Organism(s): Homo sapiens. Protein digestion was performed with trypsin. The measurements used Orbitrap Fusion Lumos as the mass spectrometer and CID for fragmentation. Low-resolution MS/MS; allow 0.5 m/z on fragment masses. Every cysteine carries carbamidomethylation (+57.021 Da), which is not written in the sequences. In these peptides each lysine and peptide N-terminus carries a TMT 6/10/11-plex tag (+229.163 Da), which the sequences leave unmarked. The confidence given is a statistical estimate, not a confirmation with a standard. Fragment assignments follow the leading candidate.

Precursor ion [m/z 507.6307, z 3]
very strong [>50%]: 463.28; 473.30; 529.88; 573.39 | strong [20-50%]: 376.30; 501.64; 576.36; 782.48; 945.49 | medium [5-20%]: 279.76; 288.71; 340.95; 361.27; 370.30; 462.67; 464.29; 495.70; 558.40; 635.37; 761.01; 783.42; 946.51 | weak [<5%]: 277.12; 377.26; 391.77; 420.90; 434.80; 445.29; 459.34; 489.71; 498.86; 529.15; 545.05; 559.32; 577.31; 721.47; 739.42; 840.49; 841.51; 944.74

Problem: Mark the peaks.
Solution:
m/z 376.30: y1 +K
m/z 463.28: y2 +S
m/z 576.36: y3 +L
m/z 288.71: y3 2+
m/z 739.42: y4 +Y
m/z 370.30: y4 2+
m/z 635.37: b3 +LYE
m/z 782.48: b4 +F
m/z 391.77: b4 2+
m/z 945.49: b5 +Y
m/z 473.30: b5 2+
m/z 529.88: b6 2+ +L
m/z 573.39: b7 2+ +S
m/z 445.29: y2-H2O
m/z 558.40: y3-H2O
m/z 721.47: y4-H2O
m/z 361.27: y4-H2O 2+
m/z 501.64: prec-H2O 3+
m/z 377.26: y1 M+1
m/z 464.29: y2 M+1
m/z 577.31: y3 M+1
m/z 783.42: b4 M+1
m/z 946.51: b5 M+1

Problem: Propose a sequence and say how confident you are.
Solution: LYEFYLSK
Est. probability: 99%
Next best: -

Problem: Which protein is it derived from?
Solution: Zinc finger MYM-type protein 4 (ZMYM4, Q5VZL5), residues 1472 to 1479.